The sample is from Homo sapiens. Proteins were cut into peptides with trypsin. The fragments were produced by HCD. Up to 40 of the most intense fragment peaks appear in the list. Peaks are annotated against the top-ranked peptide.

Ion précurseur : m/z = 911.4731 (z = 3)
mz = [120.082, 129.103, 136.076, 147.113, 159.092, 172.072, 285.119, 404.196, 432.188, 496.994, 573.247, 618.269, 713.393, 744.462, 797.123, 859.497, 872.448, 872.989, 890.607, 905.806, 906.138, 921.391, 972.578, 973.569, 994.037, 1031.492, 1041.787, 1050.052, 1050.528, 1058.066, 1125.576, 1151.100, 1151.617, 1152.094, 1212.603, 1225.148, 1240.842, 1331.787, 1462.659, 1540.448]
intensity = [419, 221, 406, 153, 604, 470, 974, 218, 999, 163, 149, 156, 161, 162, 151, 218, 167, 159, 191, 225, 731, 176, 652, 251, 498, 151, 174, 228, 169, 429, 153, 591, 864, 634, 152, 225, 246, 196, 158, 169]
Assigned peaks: b4+ = 432.188, b3+ = 285.119, y8+ = 972.578, immonium W = 159.092, y18++ = 1151.100, y16++ = 994.037, internal-GN = 172.072, y17++ = 1058.066, immonium F = 120.082, immonium Y = 136.076, y1-H2O+ = 129.103, a4+ = 404.196, y7+ = 859.497, y6+ = 744.462, b5+ = 618.269, y1+ = 147.113
Top candidate: [+42.0106]-AGNFWQSSHYLQWILDKQDLLK [fairly high]
Modifications: acetylation on the N-terminus; Molecular formula: C128H186N32O35; Cleavages seen: 8 of 21; Source protein: Cyclin-C (CCNC, P24863); Measured neutral mass: 2731.397 Da; Order not shown by the fragments: A1-N3, S7-I14, K17-L21